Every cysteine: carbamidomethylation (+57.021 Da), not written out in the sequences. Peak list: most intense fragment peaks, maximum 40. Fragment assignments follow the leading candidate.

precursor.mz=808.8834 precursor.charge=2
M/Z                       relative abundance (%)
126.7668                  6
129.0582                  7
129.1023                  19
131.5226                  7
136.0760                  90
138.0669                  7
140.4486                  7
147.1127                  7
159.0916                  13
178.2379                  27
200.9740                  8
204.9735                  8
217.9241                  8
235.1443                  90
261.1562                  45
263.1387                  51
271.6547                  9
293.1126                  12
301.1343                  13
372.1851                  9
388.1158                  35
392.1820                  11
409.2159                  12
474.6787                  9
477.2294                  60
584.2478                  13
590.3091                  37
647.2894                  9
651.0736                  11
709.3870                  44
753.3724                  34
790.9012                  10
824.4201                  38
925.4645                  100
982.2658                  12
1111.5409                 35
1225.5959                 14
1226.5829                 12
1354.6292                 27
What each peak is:
y8	925.46
Imm-Y	136.08
a2	235.14
y4	477.23
b2	263.14
y2	261.16
y7	824.42
y5	590.31
y9	1111.54
y6	753.37
y11	1354.63
y1-H2O	129.10
y10	1225.60
Imm-W	159.09
int. YE	293.11
b3	392.18
y3-H2O	372.19
y1	147.11
Call: VYENWTAYLSENK (confidence 99%)
Chemical formula: C74H105N17O24
Monoisotopic mass: 1615.7518 Da
Cleavages seen: 10 of 12
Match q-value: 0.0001
From protein: Uncharacterized protein LOC113491950 (LOC113491950, A0A7E5V9M9)
Taxon: Trichoplusia ni
Observed mass: 1615.752 Da
Order taken from the database: V1-Y2, S10-E11

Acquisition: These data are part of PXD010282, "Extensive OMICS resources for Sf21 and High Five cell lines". The study's record names Spodoptera frugiperda and Trichoplusia ni. Sample conditions: strain: High Five; material: cells; extract: tryptic peptides, high pH reversed-phase prefractionated; method: MaxQuant Andromeda peak list, HCD FTMS. Peptides were produced with trypsin as the protease. Note that fragments of known charge are reported as if singly charged.